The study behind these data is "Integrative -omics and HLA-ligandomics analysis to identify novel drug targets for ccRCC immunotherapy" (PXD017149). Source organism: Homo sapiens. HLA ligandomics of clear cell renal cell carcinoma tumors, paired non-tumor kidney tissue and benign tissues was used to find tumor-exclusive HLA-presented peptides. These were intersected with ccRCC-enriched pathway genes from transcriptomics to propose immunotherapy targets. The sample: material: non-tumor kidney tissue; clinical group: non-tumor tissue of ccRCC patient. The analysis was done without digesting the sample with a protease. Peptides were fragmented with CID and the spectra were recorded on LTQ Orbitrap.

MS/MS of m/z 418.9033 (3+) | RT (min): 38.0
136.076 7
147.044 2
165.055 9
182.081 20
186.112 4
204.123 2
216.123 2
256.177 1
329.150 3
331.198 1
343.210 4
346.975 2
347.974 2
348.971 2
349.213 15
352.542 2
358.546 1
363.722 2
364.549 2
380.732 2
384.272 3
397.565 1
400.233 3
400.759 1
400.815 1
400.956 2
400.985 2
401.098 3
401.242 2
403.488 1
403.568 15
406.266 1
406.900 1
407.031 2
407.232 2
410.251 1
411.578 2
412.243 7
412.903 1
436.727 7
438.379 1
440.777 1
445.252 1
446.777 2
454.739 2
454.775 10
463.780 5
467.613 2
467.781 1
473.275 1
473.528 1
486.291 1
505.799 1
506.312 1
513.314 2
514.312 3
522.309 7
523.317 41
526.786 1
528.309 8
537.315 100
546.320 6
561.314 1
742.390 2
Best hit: RVKEGRLSFY (0.99)
PTMs: none | Matched intensity: 48% | Backbone bonds with an ion: 6 of 9 | Organism: Homo sapiens | Precursor neutral mass: 1253.688 Da | Order not shown by the fragments: R1-V2, G5-R6, L7-S8
Peak labels: [(136.08, "Y immonium"), (182.08, "y1"), (256.18, "b2"), (329.15, "y2"), (363.72, "b6++"), (384.27, "b3"), (412.90, "prec-H2O+++"), (454.78, "b8-H2O++"), (463.78, "b8++"), (513.31, "b4"), (528.31, "b9-H2O++"), (537.32, "b9++"), (742.39, "y6")]